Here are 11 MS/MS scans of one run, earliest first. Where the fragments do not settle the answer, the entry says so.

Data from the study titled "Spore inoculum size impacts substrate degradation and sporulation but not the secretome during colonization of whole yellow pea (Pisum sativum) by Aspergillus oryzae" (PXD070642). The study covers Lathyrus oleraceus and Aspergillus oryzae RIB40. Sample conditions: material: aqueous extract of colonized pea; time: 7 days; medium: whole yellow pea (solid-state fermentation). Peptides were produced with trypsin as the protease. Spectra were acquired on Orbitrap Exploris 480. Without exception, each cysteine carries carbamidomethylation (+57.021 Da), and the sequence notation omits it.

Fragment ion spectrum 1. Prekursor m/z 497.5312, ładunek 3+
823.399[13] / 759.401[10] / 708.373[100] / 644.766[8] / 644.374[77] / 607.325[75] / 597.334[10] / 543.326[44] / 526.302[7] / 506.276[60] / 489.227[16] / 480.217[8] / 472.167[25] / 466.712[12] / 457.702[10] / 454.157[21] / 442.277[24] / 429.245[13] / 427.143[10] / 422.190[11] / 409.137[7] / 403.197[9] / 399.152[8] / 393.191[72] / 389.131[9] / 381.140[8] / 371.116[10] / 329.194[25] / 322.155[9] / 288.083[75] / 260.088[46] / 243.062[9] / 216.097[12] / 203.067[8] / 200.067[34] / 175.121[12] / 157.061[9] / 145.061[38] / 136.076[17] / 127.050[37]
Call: none found

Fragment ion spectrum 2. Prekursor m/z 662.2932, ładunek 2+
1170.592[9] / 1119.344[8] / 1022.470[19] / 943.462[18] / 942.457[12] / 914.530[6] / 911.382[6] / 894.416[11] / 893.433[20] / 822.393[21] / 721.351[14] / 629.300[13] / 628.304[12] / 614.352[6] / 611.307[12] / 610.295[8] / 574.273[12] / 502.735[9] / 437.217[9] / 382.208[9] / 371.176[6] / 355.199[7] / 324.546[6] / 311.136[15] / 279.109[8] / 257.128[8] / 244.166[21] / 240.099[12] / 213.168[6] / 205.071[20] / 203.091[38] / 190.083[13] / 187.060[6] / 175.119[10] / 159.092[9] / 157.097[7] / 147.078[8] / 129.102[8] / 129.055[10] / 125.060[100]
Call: DGQEATFHFDR selected as M+1
Confidence in the match: 99%
Assigned peaks:
175.119 y_1
437.217 y_3
502.735 y_8-18^2
574.273 y_4
721.351 y_5
822.393 y_6
893.433 y_7
1022.470 y_8

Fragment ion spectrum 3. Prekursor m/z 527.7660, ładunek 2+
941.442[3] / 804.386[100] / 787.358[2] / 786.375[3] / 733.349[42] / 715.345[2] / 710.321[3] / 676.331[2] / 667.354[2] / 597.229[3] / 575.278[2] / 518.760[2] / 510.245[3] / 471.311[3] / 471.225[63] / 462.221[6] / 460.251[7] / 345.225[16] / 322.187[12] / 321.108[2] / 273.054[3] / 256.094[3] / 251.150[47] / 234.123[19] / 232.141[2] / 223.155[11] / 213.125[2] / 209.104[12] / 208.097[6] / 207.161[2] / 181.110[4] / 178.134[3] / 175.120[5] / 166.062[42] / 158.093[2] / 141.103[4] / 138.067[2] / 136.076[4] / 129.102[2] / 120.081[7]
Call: IHAGTDDLGR
Confidence in the match: 99%
Assigned peaks:
158.093 y_1-17
175.120 y_1
181.110 internal-HA-28
209.104 internal-HA
223.155 a_2
232.141 y_2
251.150 b_2
322.187 b_3
345.225 y_3
460.251 y_4
462.221 y_9-18^2
471.225 y_9^2
518.760 precursor-18^2
575.278 y_5
676.331 y_6
715.345 y_7-18
733.349 y_7
786.375 y_8-18
787.358 y_8-17
804.386 y_8
941.442 y_9

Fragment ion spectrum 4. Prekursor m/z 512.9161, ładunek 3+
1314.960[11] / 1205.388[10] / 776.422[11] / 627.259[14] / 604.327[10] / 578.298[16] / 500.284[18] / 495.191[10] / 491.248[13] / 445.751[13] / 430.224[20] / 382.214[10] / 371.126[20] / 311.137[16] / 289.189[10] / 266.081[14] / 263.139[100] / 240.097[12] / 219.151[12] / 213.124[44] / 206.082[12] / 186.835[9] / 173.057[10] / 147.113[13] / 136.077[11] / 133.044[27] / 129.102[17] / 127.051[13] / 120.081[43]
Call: GDAESSLTTALSN[Deamidated]AAK
Confidence in the match: 90%
Assigned peaks:
129.102 y_1-18
147.113 y_1
173.057 b_2
289.189 y_3
430.224 y_9-18^2
491.248 y_5
604.327 y_6
776.422 y_8

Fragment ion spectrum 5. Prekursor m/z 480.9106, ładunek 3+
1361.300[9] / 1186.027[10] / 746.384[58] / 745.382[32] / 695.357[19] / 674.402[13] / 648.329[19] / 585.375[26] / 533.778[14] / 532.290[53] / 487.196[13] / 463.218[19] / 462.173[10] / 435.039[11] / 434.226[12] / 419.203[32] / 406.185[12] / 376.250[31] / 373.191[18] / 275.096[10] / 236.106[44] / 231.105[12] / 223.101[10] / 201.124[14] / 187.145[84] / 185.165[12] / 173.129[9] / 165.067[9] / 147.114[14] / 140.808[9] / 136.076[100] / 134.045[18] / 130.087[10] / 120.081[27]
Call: RFDLYPDVSAEK selected as M+1
Confidence in the match: 99%
Assigned peaks:
120.081 imm. F
130.087 y_1-17
136.076 imm. Y
147.114 y_1
373.191 y_7^2
419.203 b_3
434.226 y_4
532.290 b_4
648.329 y_6
695.357 b_5
745.382 y_7
746.384 y_7+i

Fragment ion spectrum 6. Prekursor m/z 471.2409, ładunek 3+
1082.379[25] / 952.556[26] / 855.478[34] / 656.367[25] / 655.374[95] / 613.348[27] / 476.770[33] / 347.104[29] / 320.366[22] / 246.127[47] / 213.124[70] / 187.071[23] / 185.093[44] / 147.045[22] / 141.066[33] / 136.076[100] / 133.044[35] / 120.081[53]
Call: GECLPSIPHFVR
Confidence in the match: 90%
Assigned peaks:
120.081 imm. F
133.044 imm. C(cam)
187.071 b_2
347.104 b_3
476.770 y_8^2
655.374 y_5
855.478 y_7

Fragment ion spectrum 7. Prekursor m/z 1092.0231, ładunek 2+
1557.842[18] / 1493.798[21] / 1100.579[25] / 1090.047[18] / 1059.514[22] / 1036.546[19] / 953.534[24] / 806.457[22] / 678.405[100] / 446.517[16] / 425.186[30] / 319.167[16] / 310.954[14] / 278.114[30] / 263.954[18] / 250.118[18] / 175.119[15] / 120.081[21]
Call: NYFAETEQVM[Oxidation]FQPGHIVR selected as M+1
Confidence in the match: 90%
Assigned peaks:
120.081 imm. F
175.119 y_1
250.118 a_2
278.114 b_2
425.186 b_3
678.405 y_6
806.457 y_7
953.534 y_8
1100.579 y_9
1493.798 y_13-64

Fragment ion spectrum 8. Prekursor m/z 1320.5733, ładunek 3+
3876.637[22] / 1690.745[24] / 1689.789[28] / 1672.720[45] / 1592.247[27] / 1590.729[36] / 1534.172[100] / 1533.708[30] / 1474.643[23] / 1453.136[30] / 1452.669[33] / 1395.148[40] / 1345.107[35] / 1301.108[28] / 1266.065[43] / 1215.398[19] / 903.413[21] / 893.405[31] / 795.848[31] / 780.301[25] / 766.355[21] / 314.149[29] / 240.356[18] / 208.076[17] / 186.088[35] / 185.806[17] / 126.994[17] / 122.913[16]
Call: GQQSTDYIYDTSAGEGTYAYVVDSGVN[Deamidated]VDHEEFEGR
Confidence in the match: 50%
Assigned peaks:
186.088 b_2
314.149 b_3
766.355 y_6
780.301 b_7
795.848 y_14^2
893.405 b_8
903.413 y_7
1301.108 y_24^2
1395.148 y_26^2
1534.172 y_28^2
1590.729 y_29^2
1672.720 y_15-17

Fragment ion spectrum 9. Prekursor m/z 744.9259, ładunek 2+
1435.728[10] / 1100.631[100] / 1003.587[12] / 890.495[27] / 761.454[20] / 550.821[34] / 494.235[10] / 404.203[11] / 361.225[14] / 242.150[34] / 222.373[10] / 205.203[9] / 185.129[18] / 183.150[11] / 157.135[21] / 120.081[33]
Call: ALGFPLETTIAVTR
Confidence in the match: 90%
Assigned peaks:
120.081 imm. F
157.135 a_2
185.129 b_2
242.150 b_3
550.821 y_10^2
761.454 y_7
890.495 y_8
1003.587 y_9
1100.631 y_10

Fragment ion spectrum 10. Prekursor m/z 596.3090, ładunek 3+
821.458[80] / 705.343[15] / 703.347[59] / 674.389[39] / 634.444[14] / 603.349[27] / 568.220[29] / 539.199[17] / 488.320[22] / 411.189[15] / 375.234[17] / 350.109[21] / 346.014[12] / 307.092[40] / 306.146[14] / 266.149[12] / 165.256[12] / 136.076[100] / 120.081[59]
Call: LPYTNNYVFADIISR selected as M+1
Confidence in the match: 85%
Assigned peaks:
120.081 imm. F
136.076 imm. Y
375.234 y_3
488.320 y_4
603.349 y_5
674.389 y_6
703.347 b_6
821.458 y_7

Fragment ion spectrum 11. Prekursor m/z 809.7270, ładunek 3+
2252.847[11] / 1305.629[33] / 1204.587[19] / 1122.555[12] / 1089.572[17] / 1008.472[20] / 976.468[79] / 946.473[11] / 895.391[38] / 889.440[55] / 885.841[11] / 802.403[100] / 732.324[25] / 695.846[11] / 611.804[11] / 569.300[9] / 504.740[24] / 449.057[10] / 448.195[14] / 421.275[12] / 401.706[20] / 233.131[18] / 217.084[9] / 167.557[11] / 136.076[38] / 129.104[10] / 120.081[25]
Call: M[Oxidation]LDDAGIYLITDLSSPSESINR selected as M+1
Confidence in the match: 90%
Assigned peaks:
136.076 imm. Y
217.084 internal-TD
233.131 a_2
401.706 y_7^2
732.324 b_7
802.403 y_7
889.440 y_8
895.391 b_8
976.468 y_9
1008.472 b_9
1089.572 y_10
1204.587 y_11
1305.629 y_12